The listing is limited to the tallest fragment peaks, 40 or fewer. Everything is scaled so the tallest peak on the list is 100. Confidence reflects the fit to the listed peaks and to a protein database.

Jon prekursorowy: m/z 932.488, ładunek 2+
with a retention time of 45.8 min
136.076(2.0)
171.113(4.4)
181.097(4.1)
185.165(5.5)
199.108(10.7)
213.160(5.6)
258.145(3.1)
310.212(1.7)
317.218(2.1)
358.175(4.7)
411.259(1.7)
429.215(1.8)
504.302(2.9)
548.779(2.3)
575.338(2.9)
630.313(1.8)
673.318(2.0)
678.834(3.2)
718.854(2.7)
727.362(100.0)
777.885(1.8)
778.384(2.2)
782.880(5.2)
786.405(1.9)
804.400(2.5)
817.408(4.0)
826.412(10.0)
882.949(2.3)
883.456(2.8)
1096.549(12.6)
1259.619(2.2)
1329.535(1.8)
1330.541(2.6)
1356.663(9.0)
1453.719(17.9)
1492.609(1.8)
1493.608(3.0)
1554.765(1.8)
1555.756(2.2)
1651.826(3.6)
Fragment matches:
727.362,y13^2
1453.719,y13
1096.549,y10
199.108,internal-PT
826.412,y15^2
1356.663,y12
213.160,b2
185.165,a2
358.175,internal-PPY
171.113,internal-LG
181.097,internal-PT-18
817.408,y15-18^2
1651.826,y15
678.834,y12^2
883.456,y16^2 13C
718.854,y13-17^2
548.779,y10^2
882.949,y16^2
1555.756,y14 13C
1259.619,y11
778.384,y14^2 13C
136.076,imm Y
630.313,y11^2
1554.765,y14
777.885,y14^2
411.259,b4
310.212,b3
Ranking: {"VLPTPPYPSTHNLGTNR": "90%"}
Intensity explained: 87% | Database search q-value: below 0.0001 | Protein: Glucose-methanol-choline oxidoreductase (Pden_4710, A1BB77) | Protein positions: 448-464 | Protein's organism: Paracoccus denitrificans | Observed mass: 1862.961 Da | Order not shown by the fragments: P8-R17

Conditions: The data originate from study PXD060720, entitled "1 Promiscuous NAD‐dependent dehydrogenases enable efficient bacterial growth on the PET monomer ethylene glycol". Species of origin: Paracoccus denitrificans SD1. Conditions of this sample: material: cells. Enzymatic digestion was performed using trypsin. Mass spectrometer: Orbitrap Exploris 480. Fragmentation method: HCD.